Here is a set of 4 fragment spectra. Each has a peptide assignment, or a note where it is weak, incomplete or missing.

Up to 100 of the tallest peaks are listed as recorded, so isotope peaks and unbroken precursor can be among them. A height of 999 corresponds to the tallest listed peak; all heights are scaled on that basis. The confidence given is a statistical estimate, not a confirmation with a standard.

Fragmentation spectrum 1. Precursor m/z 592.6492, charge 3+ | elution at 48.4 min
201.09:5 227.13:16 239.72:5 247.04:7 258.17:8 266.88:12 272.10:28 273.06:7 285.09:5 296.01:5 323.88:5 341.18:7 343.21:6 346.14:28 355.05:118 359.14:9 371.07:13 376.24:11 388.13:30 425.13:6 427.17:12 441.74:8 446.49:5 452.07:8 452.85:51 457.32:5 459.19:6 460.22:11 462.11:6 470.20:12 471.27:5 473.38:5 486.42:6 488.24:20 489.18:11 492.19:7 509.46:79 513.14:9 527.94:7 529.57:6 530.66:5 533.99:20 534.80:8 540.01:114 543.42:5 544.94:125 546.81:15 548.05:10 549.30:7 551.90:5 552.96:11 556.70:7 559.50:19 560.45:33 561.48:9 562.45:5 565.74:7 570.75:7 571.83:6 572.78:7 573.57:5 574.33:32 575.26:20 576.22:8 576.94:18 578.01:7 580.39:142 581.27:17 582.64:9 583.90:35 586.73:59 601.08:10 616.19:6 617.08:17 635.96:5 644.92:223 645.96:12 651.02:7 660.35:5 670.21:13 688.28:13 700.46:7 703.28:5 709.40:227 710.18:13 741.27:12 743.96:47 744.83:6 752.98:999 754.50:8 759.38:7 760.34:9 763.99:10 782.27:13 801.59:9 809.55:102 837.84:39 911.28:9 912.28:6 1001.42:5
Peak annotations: 388.13 y4^2 | 452.85 y5^2 | 509.46 y6^2 | 544.94 y7^2 | 580.39 y8^2 | 644.92 y9^2 | 709.40 y10^2 | 752.98 y11^2 | 809.55 y12^2 | 540.01 y12^3 | 837.84 y13^2 | 272.10 b3 | 488.24 b5 | 743.96 y11-18^2 | 586.73 precursor-18^3
Peptide candidates:
1. TGISEEAAIEENK[TMT6plex]R, probability 99%
Modified residues: a TMT 6/10/11-plex tag on K13
Mass error: -0.4 ppm
Backbone bonds with an ion: 10 of 13
Species: Homo sapiens

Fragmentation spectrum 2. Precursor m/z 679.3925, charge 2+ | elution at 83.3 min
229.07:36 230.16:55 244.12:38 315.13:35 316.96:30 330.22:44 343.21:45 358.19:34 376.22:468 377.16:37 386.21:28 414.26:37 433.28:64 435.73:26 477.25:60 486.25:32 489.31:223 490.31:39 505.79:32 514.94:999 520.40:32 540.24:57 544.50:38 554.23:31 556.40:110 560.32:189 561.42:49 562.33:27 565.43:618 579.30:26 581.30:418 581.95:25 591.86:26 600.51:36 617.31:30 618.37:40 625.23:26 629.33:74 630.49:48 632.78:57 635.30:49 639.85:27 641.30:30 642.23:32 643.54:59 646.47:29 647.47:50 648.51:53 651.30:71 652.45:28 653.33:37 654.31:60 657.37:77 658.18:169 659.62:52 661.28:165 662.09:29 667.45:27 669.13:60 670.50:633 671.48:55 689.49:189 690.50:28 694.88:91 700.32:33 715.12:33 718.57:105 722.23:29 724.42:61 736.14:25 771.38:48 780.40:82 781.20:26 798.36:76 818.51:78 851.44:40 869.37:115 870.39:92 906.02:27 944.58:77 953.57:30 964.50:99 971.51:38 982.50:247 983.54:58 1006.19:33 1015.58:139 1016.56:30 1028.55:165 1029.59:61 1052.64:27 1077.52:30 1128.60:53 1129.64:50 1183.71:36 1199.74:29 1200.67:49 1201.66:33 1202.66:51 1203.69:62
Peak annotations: 376.22 y1 | 489.31 y2 | 560.32 y3 | 689.49 y4 | 818.51 y5 | 1028.55 y7 | 514.94 y7^2 | 565.43 y8^2 | 229.07 b2 | 330.22 b3 | 540.24 b5 | 798.36 b7 | 869.37 b8 | 982.50 b9 | 358.19 y1-18 | 556.40 y8-18^2 | 651.30 b6-18 | 780.40 b7-18 | 851.44 b8-18 | 964.50 b9-18 | 670.50 precursor-18^2 | 377.16 y1 M+1 | 490.31 y2 M+1 | 561.42 y3 M+1 | 652.45 b6-18 M+1 | 690.50 y4 M+1 | 781.20 b7-18 M+1 | 983.54 b9 M+1 | 1029.59 y7 M+1
Peptide candidates:
1. VETPLEEAIK[TMT6plex], probability 99%
Modified residues: a TMT 6/10/11-plex tag on K10
Mass error: +0.1 ppm
Backbone bonds with an ion: 7 of 9
Species: Homo sapiens

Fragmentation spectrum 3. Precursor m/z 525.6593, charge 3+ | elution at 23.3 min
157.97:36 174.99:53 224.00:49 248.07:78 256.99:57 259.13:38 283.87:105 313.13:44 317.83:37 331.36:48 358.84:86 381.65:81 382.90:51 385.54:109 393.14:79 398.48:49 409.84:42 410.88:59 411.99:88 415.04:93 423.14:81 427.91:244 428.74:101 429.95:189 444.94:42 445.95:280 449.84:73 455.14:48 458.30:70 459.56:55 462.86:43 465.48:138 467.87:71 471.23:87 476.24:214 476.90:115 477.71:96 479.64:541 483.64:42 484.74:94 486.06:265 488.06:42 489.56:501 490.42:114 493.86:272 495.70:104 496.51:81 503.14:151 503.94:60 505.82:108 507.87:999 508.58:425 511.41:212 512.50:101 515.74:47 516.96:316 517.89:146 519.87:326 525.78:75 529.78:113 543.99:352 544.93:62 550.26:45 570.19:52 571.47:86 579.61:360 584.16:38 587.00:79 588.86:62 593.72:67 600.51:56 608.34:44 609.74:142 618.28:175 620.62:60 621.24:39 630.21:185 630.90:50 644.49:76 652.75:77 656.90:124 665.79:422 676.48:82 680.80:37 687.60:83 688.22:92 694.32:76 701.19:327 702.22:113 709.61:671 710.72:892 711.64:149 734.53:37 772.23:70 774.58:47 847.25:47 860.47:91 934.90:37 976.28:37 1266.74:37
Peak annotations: 174.99 y1 | 489.56 y5 | 618.28 y6 | 860.47 y8 | 609.74 y9^2 | 415.04 b3^2 | 479.64 b4^2 | 543.99 b5^2 | 579.61 b6^2 | 630.21 b7^2 | 665.79 b8^2 | 701.19 b9^2 | 687.60 a2 | 519.87 precursor-18^3 | 490.42 y5 M+1
Peptide candidates:
1. [TMT6plex]-KK[TMT6plex]LEEATAAR, probability 70%
2. K[TMT6plex]K[TMT6plex]LEEATAAR, probability 25%
The peaks do not settle the modification site.
Species: Homo sapiens

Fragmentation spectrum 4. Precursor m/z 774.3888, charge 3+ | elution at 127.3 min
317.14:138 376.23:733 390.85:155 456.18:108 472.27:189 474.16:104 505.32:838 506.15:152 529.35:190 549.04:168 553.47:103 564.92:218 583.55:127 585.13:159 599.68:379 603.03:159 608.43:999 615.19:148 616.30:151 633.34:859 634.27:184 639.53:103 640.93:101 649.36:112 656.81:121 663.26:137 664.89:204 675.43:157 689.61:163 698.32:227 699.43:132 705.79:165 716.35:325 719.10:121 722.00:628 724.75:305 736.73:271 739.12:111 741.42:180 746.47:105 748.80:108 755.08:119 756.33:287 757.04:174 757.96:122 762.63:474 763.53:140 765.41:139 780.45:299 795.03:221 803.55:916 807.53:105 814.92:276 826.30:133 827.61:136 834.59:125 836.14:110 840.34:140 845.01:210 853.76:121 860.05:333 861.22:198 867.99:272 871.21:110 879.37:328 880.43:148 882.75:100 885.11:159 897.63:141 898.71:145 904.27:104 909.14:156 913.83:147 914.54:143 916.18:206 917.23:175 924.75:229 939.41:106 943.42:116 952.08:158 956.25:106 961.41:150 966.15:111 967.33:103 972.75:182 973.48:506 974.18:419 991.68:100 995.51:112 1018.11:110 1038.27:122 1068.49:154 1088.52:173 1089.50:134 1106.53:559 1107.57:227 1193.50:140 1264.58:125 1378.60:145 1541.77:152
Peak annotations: 376.23 y1 | 505.32 y2 | 633.34 y3 | 317.14 y3^2 | 780.45 y4 | 390.85 y4^2 | 943.42 y5 | 472.27 y5^2 | 564.92 y7^2 | 608.43 y8^2 | 664.89 y9^2 | 722.00 y10^2 | 803.55 y11^2 | 860.05 y12^2 | 924.75 y13^2 | 974.18 y14^2 | 474.16 b5 | 716.35 b7 | 879.37 b8 | 1106.53 b10 | 1193.50 b11 | 1264.58 b12 | 1378.60 b13 | 1541.77 b14 | 845.01 b15^2 | 909.14 b16^2 | 973.48 b17^2 | 616.30 y3-17 | 456.18 b5-18 | 698.32 b7-18 | 1088.52 b10-18 | 762.63 b14-18^2 | 506.15 y2 M+1 | 634.27 y3 M+1 | 699.43 b7-18 M+1 | 880.43 b8 M+1 | 1089.50 b10-18 M+1 | 1107.57 b10 M+1
Peptide candidates:
1. TDGTVEIYNLSANYFQEK[TMT6plex], probability 99%
Modified residues: a TMT 6/10/11-plex tag on K18
Mass error: +0.8 ppm
Backbone bonds with an ion: 14 of 17
Species: Homo sapiens

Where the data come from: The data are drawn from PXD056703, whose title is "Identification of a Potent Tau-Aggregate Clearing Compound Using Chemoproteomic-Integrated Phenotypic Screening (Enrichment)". The sample was taken from Homo sapiens. Conditions of this sample: strain: SH-SY5Y; material: cell lysate; extract: streptavidin enrichment of probe-labelled proteins. The protease here was trypsin. Acquired on Orbitrap Fusion Lumos with CID. Fragment tolerance: 0.5 m/z.